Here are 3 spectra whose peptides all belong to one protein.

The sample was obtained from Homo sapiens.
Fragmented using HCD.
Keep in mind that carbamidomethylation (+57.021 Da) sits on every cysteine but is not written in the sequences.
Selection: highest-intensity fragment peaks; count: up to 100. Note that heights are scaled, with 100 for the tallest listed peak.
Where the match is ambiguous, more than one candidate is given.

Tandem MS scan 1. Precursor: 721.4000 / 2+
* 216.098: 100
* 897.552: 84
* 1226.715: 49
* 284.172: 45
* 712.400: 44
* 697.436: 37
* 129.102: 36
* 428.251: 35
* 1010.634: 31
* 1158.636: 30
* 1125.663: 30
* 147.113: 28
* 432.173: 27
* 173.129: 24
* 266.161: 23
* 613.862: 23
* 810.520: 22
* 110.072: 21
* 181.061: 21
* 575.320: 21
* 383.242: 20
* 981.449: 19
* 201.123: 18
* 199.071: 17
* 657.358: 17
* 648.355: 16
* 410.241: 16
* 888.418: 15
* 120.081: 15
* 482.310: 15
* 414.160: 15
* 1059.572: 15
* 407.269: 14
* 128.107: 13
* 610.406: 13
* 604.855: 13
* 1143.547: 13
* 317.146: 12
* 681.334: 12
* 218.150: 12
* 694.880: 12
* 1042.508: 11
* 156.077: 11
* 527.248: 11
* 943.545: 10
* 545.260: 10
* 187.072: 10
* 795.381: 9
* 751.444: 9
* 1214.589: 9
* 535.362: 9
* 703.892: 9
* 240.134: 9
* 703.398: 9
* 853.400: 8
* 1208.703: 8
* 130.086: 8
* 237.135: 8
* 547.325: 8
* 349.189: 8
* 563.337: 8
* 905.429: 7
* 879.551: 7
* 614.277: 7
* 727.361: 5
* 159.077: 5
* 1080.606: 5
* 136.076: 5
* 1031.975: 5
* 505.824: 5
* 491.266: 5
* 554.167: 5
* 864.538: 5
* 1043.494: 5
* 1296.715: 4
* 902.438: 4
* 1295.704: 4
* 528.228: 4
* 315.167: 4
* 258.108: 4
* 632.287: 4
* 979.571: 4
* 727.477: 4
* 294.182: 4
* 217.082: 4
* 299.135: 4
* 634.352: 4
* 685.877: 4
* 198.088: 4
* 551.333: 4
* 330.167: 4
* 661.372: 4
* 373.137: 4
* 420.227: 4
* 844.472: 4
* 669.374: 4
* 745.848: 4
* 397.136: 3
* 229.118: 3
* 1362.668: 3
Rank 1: SQTDLSLSKVVHK, 0.90
Fragment assignments: imm. H at 110.072, y1-H2O at 129.102, y1-NH3 at 130.086, y1 at 147.113, int. LS-CO at 173.129, b2-H2O at 198.088, b2-NH3 at 199.071, int. LS at 201.123, b2 at 216.098, int. TD at 217.082, int. DL at 229.118, int. VH at 237.135, y2-H2O at 266.161, y2 at 284.172, b3-H2O at 299.135, b3 at 317.146, int. TDL at 330.167, y3 at 383.242, b4-H2O at 414.160, b4 at 432.173, y4 at 482.310, y9^2+ at 505.824, b5-H2O at 527.248, b5-NH3 at 528.228, b5 at 545.260, y10^2+ at 563.337, y11-H2O^2+ at 604.855, y5 at 610.406, y11^2+ at 613.862, b6-H2O at 614.277, b6 at 632.287, b12^2+ at 648.355, y12-NH3^2+ at 669.374, y6 at 697.436, prec-H2O^2+ at 712.400, b7-H2O at 727.361, y7 at 810.520, y8-H2O at 879.551, y8 at 897.552, y9 at 1010.634, b10 at 1059.572, y10 at 1125.663, b11 at 1158.636, y11-H2O at 1208.703, y11 at 1226.715, b12 at 1295.704, b12 isotope at 1296.715

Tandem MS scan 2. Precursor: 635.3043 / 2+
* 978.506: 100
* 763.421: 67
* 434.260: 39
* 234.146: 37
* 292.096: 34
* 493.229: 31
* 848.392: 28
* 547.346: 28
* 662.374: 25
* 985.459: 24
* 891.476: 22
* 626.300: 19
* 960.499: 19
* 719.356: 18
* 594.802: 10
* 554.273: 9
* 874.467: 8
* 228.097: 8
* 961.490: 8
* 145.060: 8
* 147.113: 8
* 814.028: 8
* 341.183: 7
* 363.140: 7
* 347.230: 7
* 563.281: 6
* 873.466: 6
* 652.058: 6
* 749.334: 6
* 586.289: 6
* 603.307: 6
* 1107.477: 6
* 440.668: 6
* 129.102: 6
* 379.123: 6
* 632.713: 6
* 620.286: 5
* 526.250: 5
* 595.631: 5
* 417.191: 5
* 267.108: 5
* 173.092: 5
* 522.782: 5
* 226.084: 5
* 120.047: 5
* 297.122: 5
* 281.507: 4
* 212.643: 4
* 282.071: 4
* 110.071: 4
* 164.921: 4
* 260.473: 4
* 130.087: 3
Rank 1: SGM[Oxidation]SQTDLSLSK, 0.99
Fragment assignments: y1-H2O at 129.102, y1-NH3 at 130.087, b2 at 145.060, y1 at 147.113, b3-CH4SO at 228.097, y2 at 234.146, b3 at 292.096, y3 at 347.230, b4 at 379.123, y4 at 434.260, y5 at 547.346, y10-H2O^2+ at 554.273, y10^2+ at 563.281, prec-CH4SO^2+ at 603.307, prec-H2O^2+ at 626.300, y6 at 662.374, y7 at 763.421, y8-H2O at 873.466, y8 at 891.476, y9-H2O at 960.499, y9-NH3 at 961.490, y9 at 978.506

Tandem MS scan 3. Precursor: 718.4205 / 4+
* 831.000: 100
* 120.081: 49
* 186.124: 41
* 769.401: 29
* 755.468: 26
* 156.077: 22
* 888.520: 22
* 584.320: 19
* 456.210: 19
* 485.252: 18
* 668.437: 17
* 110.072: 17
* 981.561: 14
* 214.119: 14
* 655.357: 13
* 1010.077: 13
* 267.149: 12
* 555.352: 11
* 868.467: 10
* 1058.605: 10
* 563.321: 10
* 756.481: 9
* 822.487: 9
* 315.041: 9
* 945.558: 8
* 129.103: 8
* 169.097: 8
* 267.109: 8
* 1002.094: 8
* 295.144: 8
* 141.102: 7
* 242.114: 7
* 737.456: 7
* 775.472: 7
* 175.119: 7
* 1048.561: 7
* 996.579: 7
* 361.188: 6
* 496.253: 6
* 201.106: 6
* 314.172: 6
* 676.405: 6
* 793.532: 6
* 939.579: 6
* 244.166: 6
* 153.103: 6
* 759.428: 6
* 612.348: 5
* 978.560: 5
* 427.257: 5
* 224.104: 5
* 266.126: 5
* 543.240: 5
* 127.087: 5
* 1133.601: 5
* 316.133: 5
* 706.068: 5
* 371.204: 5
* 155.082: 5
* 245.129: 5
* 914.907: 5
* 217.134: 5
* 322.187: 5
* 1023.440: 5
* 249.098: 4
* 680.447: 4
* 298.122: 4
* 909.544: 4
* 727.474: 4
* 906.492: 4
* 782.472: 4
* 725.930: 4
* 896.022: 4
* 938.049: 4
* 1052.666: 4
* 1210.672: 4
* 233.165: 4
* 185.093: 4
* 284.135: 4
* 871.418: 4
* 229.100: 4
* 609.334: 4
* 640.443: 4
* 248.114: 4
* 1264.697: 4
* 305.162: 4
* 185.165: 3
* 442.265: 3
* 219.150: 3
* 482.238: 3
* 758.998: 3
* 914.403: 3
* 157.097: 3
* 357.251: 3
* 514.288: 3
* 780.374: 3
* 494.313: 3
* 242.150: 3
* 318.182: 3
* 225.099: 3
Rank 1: KIAELLSPGSVDPLTRLVLVNAVYFR, 0.99
Fragment assignments: imm. F at 120.081, int. PG-CO at 127.087, int. PG at 155.082, int. SP-CO at 157.097, y1 at 175.119, int. SP at 185.093, int. VN-CO at 186.124, int. VN at 214.119, int. SPG-H2O at 224.104, int. SPG at 242.114, y2-NH3 at 305.162, int. IAE at 314.172, y2 at 322.187, int. IAEL at 427.257, b4 at 442.265, int. PGSVD at 456.210, y3 at 485.252, b5 at 555.352, y4 at 584.320, a6 at 640.443, y5 at 655.357, b6 at 668.437, int. PLTRLV at 680.447, y19^3+ at 706.068, y12^2+ at 725.930, a7 at 727.474, b7-H2O at 737.456, b7 at 755.468, y6 at 769.401, y13^2+ at 782.472, y14-NH3^2+ at 822.487, y14^2+ at 831.000, y7 at 868.467, y15^2+ at 888.520, b17^2+ at 896.022, b9 at 909.544, y16^2+ at 938.049, b18^2+ at 945.558, b10-H2O at 978.560, y8 at 981.561, b10 at 996.579, b19^2+ at 1002.094, y18^2+ at 1010.077, y19^2+ at 1058.605, b12 at 1210.672

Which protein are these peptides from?
Serpin B6 (SERPINB6, P35237).

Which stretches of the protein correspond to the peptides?
KIAELLSPGSVDPLTRLVLVNAVYFR (145-170), SGMSQTDLSLSK (303-314), SQTDLSLSKVVHK (306-318).

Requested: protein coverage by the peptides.
42 of 376 residues (11%).